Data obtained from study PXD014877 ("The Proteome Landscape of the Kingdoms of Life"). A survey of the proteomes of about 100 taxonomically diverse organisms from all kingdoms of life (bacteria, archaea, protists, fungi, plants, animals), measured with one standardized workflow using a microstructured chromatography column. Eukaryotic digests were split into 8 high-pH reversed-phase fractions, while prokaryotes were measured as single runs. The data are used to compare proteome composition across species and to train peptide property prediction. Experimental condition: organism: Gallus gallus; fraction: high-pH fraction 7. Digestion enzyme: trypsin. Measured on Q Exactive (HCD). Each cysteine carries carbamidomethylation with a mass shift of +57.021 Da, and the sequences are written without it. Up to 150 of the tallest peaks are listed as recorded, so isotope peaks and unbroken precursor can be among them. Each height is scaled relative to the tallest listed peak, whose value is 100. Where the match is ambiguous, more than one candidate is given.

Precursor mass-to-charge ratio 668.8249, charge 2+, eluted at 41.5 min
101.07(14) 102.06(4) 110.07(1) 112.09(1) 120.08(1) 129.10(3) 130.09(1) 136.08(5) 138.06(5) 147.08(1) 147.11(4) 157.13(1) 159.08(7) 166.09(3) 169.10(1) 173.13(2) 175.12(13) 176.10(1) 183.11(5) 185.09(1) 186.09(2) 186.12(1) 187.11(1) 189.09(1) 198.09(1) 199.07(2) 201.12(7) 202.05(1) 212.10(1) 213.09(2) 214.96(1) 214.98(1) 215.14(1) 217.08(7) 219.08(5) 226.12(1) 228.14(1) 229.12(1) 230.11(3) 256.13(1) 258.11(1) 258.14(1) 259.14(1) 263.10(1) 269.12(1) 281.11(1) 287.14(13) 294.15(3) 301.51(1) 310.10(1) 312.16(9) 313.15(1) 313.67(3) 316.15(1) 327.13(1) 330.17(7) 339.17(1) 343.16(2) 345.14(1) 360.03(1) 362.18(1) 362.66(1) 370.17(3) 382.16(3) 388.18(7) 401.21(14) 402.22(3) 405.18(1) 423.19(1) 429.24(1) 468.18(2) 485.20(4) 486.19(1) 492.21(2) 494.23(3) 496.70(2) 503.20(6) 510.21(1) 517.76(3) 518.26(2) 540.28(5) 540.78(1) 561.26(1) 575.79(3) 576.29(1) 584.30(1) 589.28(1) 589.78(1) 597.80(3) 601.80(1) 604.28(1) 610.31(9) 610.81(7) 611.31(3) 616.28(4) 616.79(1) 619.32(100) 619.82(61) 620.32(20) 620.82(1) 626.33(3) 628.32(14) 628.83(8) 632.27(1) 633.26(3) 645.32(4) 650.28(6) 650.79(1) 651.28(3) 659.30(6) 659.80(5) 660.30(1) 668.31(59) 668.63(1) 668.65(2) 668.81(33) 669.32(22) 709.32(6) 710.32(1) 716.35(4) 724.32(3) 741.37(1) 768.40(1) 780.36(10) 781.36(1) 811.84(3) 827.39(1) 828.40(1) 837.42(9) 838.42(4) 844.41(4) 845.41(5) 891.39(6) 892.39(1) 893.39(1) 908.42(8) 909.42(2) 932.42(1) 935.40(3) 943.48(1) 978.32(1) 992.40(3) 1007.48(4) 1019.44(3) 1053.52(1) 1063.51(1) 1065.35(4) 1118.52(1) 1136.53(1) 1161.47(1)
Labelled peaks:
y1 +K	147.11
y2 +M(+15.99)	294.15
y3 +E	423.19
y4 +A	494.23
y6 +SQ	709.32
y7 +A	780.36
y8 +Q	908.42
y9 +V	1007.48
y10 +E	1136.53
b2 +LS	201.12
b3 +E	330.17
b4 +V	429.24
b6 +QA	628.32
y1-H2O	129.10
y1-NH3	130.09
y3-H2O	405.18
y5-H2O	604.28
y6-CH4SO	645.32
y7-CH4SO	716.35
y8-NH3	891.39
y9-CH4SO	943.48
y10-H2O	1118.52
b2-H2O	183.11
b3-H2O	312.16
b6-H2O	610.31
a2	173.13
internal QAS-H2O	269.12
internal QAS	287.14
internal SEV	316.15
Imm-Q	101.07
Imm-E	102.06
b6-H2O 13C	611.31
y6 13C	710.32
y7 13C	781.36
y8-NH3 13C	892.39
y8-NH3 13C2	893.39
y8 13C	909.42
Peptide call: LSEVQASQAEM(+15.99)K, 99%
Modifications: oxidation on M11
Chemical formula: C54H93N15O22S
Calculated mass: 1335.6340 Da
Error: +0.9 ppm
Explained intensity: 22%
Cleavages seen: 9 of 11
Protein: Activating signal cointegrator 1 complex subunit 3 (DHX37, A0A8V0Z9G4)
Residues: 101-112
Organism: Gallus gallus
Precursor neutral mass: 1335.635 Da
Stretches of unproven order: L1-S2, S7-Q8